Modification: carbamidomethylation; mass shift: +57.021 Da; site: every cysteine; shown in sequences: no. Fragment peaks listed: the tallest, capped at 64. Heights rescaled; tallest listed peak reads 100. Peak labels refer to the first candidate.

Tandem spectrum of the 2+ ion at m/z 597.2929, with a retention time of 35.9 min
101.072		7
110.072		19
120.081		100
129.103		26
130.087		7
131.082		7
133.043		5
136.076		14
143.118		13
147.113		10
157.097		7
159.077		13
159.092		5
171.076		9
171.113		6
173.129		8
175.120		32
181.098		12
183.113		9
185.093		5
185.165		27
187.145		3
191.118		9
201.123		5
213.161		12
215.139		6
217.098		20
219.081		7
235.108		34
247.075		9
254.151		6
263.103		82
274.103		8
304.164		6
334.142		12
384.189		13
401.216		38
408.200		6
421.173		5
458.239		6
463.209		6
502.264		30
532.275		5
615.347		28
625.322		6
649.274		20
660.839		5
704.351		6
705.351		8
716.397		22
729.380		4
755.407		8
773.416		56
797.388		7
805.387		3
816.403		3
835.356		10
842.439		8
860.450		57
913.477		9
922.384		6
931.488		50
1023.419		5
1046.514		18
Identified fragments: 175.12 -> y1 | 304.16 -> y2 | 401.22 -> y3 | 502.26 -> y4 | 615.35 -> y5 | 716.40 -> y6 | 773.42 -> y7 | 860.45 -> y8 | 931.49 -> y9 | 1046.51 -> y10 | 263.10 -> b2 | 334.14 -> b3 | 421.17 -> b4 | 384.19 -> y3-NH3 | 755.41 -> y7-H2O | 842.44 -> y8-H2O | 913.48 -> y9-H2O | 235.11 -> a2 | 131.08 -> AS-CO internal | 159.08 -> AS internal | 187.15 -> TL-CO internal | 215.14 -> TL internal | 274.10 -> DAS internal | 120.08 -> imm F
Proposed peptides: {"FDASGTLTPER": "confident"}
Modified residues: none; Chemical formula: C51H80N14O19; Intensity explained: 64%; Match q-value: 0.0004; From protein: Olfactomedin-like protein 3 (OLFML3, Q9NRN5); Location: 349-359; Taxon: Homo sapiens; Measured neutral mass: 1192.571 Da; Cleavage: one end was not made by the enzyme; Stretches of unproven order: none

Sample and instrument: Taxon: Homo sapiens. The sample: material: brain tumor tissue; clinical group: meningioma. Cleavage enzyme: trypsin. Instrument: Q Exactive, HCD.